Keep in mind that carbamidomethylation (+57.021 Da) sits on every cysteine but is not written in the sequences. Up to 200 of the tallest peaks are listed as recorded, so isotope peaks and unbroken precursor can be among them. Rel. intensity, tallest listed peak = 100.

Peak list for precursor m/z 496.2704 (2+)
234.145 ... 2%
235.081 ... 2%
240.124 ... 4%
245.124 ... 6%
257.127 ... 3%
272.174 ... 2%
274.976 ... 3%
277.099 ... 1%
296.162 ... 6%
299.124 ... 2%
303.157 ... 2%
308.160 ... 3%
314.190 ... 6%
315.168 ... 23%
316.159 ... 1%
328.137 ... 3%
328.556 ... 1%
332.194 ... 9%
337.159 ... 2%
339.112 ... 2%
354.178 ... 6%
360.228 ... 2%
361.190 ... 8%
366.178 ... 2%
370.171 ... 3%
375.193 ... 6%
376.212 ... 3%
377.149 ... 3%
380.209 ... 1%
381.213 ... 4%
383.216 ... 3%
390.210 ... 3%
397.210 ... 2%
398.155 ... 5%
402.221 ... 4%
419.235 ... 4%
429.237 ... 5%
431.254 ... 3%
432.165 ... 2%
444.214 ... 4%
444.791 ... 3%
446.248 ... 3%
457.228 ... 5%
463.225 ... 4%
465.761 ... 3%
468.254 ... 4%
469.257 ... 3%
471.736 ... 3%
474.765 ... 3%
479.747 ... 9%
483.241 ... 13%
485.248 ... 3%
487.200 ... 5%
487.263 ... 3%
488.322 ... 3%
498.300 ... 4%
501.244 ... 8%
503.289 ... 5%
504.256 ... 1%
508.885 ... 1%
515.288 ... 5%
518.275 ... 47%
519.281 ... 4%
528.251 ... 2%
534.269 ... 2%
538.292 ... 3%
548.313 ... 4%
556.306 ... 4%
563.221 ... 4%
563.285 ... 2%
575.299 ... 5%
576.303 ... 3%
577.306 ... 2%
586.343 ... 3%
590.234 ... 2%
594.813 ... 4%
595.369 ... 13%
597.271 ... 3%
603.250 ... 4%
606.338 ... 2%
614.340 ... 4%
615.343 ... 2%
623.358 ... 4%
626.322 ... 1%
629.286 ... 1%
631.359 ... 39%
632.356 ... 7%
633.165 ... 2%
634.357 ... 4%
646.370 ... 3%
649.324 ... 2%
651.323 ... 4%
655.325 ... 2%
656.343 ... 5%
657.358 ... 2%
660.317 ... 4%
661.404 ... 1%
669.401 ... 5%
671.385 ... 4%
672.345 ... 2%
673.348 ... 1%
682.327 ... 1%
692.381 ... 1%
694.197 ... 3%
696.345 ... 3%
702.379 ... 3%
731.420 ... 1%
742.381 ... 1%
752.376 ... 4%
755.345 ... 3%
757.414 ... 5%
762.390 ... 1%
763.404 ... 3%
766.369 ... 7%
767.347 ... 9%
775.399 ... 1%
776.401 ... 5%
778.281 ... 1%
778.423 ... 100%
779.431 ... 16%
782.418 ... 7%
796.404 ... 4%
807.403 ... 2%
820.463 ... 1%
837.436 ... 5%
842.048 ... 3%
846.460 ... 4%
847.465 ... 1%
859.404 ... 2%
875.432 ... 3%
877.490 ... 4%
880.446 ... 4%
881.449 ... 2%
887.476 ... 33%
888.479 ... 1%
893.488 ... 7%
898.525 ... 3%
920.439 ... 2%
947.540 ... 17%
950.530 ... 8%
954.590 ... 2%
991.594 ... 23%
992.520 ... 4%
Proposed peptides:
1) NVFLWQGK: 0.99
Precursor mass error: -2.5 ppm; Backbone bonds with an ion: 5 of 7; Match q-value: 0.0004; Protein: Biosynthetic peptidoglycan transglycosylase (mtgA, A0A1M5TH98); Residues: 146-153; Protein's organism: Flavobacterium johnsoniae; Precursor neutral mass: 990.526 Da
Fragment assignments:
y6 778.423
y4 518.275
y5 631.359
y3-NH3 315.168
y6 M+1 779.431
y3 332.194
b3 361.190
y4-NH3 501.244
internal-FLWQ 575.299
y4 M+1 519.281
y5-NH3 614.340
y7 877.490
prec-H2O^2 487.263
internal-FLWQ M+1 576.303
y5-NH3 M+1 615.343
internal-VFL 360.228
internal-FLWQ M+2 577.306

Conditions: Sample: Flavobacterium johnsoniae. Proteolysis was carried out with trypsin. Instrument = timsTOF Pro.